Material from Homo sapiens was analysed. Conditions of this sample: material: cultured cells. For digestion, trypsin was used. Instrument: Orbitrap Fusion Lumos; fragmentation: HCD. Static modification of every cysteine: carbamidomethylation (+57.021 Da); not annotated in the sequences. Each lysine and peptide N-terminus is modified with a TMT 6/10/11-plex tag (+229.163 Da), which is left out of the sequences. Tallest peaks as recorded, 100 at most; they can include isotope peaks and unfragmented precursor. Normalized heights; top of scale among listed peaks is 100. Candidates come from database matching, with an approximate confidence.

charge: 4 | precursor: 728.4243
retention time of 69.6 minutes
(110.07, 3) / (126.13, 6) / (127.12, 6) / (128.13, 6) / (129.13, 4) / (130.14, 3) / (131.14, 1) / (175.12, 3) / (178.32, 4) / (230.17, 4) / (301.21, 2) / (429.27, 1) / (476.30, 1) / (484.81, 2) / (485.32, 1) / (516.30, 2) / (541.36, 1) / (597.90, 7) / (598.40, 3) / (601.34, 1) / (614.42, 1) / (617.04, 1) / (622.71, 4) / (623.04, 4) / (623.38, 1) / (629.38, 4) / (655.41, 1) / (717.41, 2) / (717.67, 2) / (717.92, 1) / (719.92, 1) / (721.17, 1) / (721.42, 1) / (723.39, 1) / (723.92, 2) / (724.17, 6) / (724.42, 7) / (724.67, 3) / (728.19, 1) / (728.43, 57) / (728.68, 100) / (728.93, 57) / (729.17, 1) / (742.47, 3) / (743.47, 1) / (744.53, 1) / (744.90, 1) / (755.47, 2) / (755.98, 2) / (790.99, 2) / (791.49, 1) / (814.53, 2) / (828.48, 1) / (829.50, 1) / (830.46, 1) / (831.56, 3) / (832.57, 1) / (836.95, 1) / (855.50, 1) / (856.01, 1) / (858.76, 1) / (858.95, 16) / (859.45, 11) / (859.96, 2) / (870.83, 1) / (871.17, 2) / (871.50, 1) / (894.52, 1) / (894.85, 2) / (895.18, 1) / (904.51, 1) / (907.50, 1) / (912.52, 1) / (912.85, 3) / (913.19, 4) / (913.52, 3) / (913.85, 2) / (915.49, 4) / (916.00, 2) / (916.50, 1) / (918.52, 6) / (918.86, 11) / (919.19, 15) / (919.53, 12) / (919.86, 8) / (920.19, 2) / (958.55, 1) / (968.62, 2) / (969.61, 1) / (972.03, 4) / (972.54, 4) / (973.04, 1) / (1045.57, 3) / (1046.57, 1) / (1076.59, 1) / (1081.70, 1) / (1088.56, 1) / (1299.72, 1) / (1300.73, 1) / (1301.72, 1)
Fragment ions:
  175.12 y(1)
  744.53 y(4)
  831.56 y(5)
  968.62 y(6)
  484.81 y(6) 2+
  1081.70 y(7)
  541.36 y(7) 2+
  597.90 y(8) 2+
  655.41 y(9) 2+
  755.47 y(11) 2+
  790.99 y(12) 2+
  855.50 y(13) 2+
  622.71 y(14) 3+
  870.83 y(21) 3+
  301.21 b(1)
  429.27 b(2)
  516.30 b(3)
  629.38 b(4)
  742.47 b(5)
  829.50 b(6)
  1045.57 b(8)
  601.34 b(9) 2+
  744.90 b(12) 2+
  858.95 b(14) 2+
  915.49 b(15) 2+
  972.03 b(16) 2+
  912.85 b(21) 3+
  614.42 y(3)-NH3
  814.53 y(5)-NH3
  476.30 y(6)-NH3 2+
  1076.59 y(17)-NH3 2+
  723.92 precursor-H2O 4+
  724.17 precursor-NH3 4+
  728.43 precursor 4+
  110.07 immonium H
  230.17 tag ion
  126.13 reporter ion
  127.12 reporter ion
  128.13 reporter ion
  129.13 reporter ion
  130.14 reporter ion
  131.14 reporter ion
  485.32 y(6) 2+ M+1
  598.40 y(8) 2+ M+1
  623.04 y(14) 3+ M+1
  623.38 y(14) 3+ M+2
  724.42 precursor-NH3 4+ M+1
  724.67 precursor-NH3 4+ M+2
  728.68 precursor 4+ M+1
  728.93 precursor 4+ M+2
  743.47 b(5) M+1
  755.98 y(11) 2+ M+1
  791.49 y(12) 2+ M+1
  856.01 y(13) 2+ M+1
  859.45 b(14) 2+ M+1
  859.96 b(14) 2+ M+2
  871.17 y(21) 3+ M+1
  871.50 y(21) 3+ M+2
  913.19 b(21) 3+ M+1
  913.52 b(21) 3+ M+2
  913.85 b(21) 3+ M+3
  916.00 b(15) 2+ M+1
  916.50 b(15) 2+ M+2
  969.61 y(6) M+1
  972.54 b(16) 2+ M+1
  973.04 b(16) 2+ M+2
  1046.57 b(8) M+1
Top hit: AQSLLSTDREASIDILHSIVKR [very high]
Mods: only the fixed ones; Calculated mass: 2909.6704 Da; Precursor error: -0.8 ppm; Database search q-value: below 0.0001; Protein match: 26S proteasome non-ATPase regulatory subunit 11 (PSMD11, O00231); Protein positions: 12-33